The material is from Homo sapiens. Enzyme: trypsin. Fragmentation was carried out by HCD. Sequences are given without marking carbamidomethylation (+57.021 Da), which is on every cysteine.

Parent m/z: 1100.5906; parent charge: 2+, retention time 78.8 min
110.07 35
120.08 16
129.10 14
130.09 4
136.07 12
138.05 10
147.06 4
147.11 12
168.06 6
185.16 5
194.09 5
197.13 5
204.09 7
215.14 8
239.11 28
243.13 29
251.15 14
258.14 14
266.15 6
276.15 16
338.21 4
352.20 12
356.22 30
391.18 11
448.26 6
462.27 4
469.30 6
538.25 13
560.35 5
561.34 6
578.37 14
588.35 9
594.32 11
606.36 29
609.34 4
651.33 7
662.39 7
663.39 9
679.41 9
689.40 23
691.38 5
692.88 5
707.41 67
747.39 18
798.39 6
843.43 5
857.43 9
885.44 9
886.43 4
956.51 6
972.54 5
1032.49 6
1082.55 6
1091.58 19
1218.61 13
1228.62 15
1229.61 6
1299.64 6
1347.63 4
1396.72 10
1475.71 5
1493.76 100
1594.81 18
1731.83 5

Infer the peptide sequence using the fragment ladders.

Precursor (2+) at m/z 1100.5906: neutral mass 2199.167 Da.

The y ladder begins at 19.018 (water plus a proton) and is read from the C-terminus:
y1 147.11: +128.09 = K
y2 276.15: +129.04 = E
y3 391.18: +115.03 = D
y4 538.25: +147.07 = F
y5 651.33: +113.08 = L/I
y6 798.39: +147.06 = F
y7 885.44: +87.05 = S
y 1228.62: +343.18 = a gap (residues unknown)
y 1396.72: +168.10 = perhaps A + P (order unknown)
y 1493.76: +97.04 = P
y 1594.81: +101.05 = T
End of the y ladder to MH+: 605.36 = a gap (residues unknown)

b series from the N-terminal end, starting value H+ (1.007):
b2 243.13: +242.12 = perhaps E + L/I, or K + N (order unknown)
b3 356.22: +113.09 = L/I
b4 469.30: +113.08 = L/I
b5 606.36: +137.06 = H
b6 707.41: +101.05 = T

From these steps alone: [242.12 Da]LLHTP[168.10 Da][343.18 Da]SFLFDEK. Leu and Ile weigh the same, so both are written L.

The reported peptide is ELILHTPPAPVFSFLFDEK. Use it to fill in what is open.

Gap 242.12 -> EL (242.127)
Gap 168.10 -> PA (168.090)
Gap 343.18 -> PVF (343.190)
Calculated mass 2199.162 Da; observed 2199.167 Da.

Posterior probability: 0.99
Labelled peaks: H immonium (110.07), F immonium (120.08), y1-H2O (129.10), y1-NH3 (130.09), y1 (147.11), int. PV (197.13), a2 (215.14), int. HT (239.11), b2 (243.13), int. LH (251.15), y2-H2O (258.14), int. PPA (266.15), y2 (276.15), b3-H2O (338.21), int. LHT (352.20), b3 (356.22), y3 (391.18), int. PPAPV (462.27), b4 (469.30), y4 (538.25), a5 (578.37), b5-H2O (588.35), b5 (606.36), int. PPAPVF (609.34), y5 (651.33), a6 (679.41), b6-H2O (689.40), int. PVFSFL (691.38), b13-H2O(2+) (692.88), b6 (707.41), y13(2+) (747.39), y6 (798.39), y15-H2O(2+) (857.43), y7 (885.44), precursor-H2O(2+) (1091.58), y10 (1228.62), y12 (1396.72), y13 (1493.76), y14 (1594.81)